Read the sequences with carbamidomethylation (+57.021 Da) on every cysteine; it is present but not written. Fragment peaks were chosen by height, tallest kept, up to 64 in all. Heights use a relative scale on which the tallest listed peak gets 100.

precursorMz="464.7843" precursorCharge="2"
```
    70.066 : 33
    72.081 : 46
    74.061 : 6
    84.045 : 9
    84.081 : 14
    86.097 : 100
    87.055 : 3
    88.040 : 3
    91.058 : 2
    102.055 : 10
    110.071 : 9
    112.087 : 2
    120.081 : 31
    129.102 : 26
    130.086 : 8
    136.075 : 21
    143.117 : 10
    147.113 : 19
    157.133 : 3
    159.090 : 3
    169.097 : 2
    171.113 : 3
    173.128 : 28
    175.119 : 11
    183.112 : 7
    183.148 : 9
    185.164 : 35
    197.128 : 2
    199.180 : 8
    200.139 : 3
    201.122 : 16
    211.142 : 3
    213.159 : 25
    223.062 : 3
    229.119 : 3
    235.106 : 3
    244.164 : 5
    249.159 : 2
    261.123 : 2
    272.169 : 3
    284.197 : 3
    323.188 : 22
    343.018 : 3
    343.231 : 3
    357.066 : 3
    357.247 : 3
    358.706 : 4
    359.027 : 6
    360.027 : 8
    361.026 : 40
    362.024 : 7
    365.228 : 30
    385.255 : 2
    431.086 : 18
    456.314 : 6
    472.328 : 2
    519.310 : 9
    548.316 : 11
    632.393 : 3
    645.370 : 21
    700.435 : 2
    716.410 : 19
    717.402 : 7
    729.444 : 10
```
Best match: LVAPYLPR (99%)
Elemental formula: C45H73N11O10 | Precursor error: -0.2 ppm | Explained intensity: 50% | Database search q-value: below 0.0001 | Source protein: Uncharacterized protein (A0A7M7TCT7) | Organism: Nasonia vitripennis | Order taken from the database: L1-V2
Labelled peaks: immonium L/I at 86.097 | immonium V at 72.081 | a2 at 185.164 | immonium P at 70.066 | b2 at 213.159 | y5++ at 323.188 | y5 at 645.370 | immonium Y at 136.075 | y6 at 716.410 | y4 at 548.316 | y1 at 175.119 | int VA-CO at 143.117 | int LP-CO at 183.148 | y6++ at 358.706 | int VA at 171.113 | b3 at 284.197 | int LP at 211.142 | y2 at 272.169 | int AP at 169.097 | immonium R-NH3 at 112.087 | y3 at 385.255 | int PY at 261.123

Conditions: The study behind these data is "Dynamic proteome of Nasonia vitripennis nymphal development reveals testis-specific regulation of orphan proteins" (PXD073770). Organism: Nasonia vitripennis. The proteins were cleaved with trypsin. Run on Q Exactive HF.